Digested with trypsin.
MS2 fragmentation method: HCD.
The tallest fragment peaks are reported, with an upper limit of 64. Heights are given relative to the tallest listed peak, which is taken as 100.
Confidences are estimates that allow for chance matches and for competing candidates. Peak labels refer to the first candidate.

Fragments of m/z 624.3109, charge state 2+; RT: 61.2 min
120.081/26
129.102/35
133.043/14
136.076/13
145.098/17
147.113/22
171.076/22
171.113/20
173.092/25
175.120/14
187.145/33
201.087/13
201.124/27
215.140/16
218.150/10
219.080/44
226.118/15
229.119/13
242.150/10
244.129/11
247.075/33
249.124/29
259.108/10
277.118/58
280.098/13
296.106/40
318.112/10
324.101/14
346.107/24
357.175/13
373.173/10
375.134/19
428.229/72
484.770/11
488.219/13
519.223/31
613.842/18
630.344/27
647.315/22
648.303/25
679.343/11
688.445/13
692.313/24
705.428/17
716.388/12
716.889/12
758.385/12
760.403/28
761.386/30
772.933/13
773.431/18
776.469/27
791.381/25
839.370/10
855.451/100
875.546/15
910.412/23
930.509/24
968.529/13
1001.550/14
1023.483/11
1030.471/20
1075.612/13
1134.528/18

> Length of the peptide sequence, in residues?
Residues: 12.

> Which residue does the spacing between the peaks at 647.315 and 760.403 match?
That is a gap of 113.088, so it matches leucine or isoleucine (L/I) (residue mass 113.084).

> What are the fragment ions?
280.098 y2, 519.223 y5, 647.315 y6, 760.403 y7, 930.509 y9, 1001.550 y10, 247.075 b2, 318.112 b3, 375.134 b4, 488.219 b5, 968.529 b10, 484.770 b10++, 219.080 a2, 133.043 immonium C(cam)

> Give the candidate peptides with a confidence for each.
DMAGLLKPAAC(cam)T
Estimated confidence: very strong
Next best: nothing close

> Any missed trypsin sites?
The peptide contains none.

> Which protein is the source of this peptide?
Pyruvate carboxylase, mitochondrial (Pc, P52873), residues 742 to 753.

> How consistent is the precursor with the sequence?
Referenced to the computed m/z of 624.3098, the error is +1.8 ppm.

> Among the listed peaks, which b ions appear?
b2, b3, b4, b5 and b10.